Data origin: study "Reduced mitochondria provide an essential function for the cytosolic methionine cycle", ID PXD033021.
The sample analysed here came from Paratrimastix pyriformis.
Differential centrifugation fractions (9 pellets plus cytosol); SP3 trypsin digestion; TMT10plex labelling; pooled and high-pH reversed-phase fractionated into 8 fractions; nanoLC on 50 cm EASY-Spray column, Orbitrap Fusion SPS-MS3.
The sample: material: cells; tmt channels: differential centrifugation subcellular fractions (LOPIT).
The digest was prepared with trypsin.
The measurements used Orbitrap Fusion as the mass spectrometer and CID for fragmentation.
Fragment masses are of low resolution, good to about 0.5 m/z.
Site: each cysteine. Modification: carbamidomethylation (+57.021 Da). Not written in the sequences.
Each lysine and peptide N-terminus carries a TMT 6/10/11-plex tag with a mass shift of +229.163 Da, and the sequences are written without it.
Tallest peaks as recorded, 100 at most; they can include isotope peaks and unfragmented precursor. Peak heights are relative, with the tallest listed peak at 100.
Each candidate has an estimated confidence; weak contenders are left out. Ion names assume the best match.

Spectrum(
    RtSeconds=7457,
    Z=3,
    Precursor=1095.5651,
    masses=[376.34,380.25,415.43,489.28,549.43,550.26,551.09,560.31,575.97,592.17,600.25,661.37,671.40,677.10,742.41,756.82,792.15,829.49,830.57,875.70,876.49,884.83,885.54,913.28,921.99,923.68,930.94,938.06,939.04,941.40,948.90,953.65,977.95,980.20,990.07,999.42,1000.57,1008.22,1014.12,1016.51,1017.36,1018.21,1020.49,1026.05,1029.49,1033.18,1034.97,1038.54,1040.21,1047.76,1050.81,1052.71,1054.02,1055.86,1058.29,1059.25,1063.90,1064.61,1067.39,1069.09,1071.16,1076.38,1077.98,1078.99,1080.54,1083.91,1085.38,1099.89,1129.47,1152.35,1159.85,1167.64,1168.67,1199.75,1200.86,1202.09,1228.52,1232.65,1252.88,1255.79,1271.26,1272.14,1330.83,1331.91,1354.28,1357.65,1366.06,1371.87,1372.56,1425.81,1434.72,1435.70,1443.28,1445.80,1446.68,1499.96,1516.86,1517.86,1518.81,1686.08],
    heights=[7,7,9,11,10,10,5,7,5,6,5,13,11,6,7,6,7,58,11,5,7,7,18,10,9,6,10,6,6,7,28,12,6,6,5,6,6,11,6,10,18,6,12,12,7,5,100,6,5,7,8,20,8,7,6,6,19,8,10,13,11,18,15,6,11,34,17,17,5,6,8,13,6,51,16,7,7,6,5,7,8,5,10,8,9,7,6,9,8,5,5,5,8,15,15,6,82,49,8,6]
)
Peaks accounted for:
* 376.34 = y1
* 415.43 = y6^2
* 489.28 = y2
* 550.26 = y9^2
* 661.37 = y4
* 829.49 = y6
* 830.57 = y6 iso1
* 913.28 = b15-H2O^2
* 921.99 = b15^2
* 930.94 = y7
* 953.65 = b6
* 1008.22 = b17^2
* 1034.97 = b18-H2O^2
* 1052.71 = b7
* 1085.38 = b19-H2O^2
* 1167.64 = b8
* 1168.67 = b8 iso1
* 1199.75 = y10
* 1200.86 = y10 iso1
* 1252.88 = y11-H2O
* 1330.83 = b9
* 1331.91 = b9 iso1
* 1354.28 = b25-H2O^2
* 1371.87 = y12
* 1445.80 = b10
* 1446.68 = b10 iso1
* 1516.86 = b11
* 1517.86 = b11 iso1
Ranking: {"EWTSGYVDYN(+0.98)APAGTATATPATPATALK": "95%"}
Molecular formula: C142[13C]8H228N32[15N]2O48 | Error: +2.4 ppm | Explained intensity: 50% | Protein: Centromere/microtubule-binding protein cbf5 (PAPYR_3224, A0ABQ8UN45) | Residues: 389-416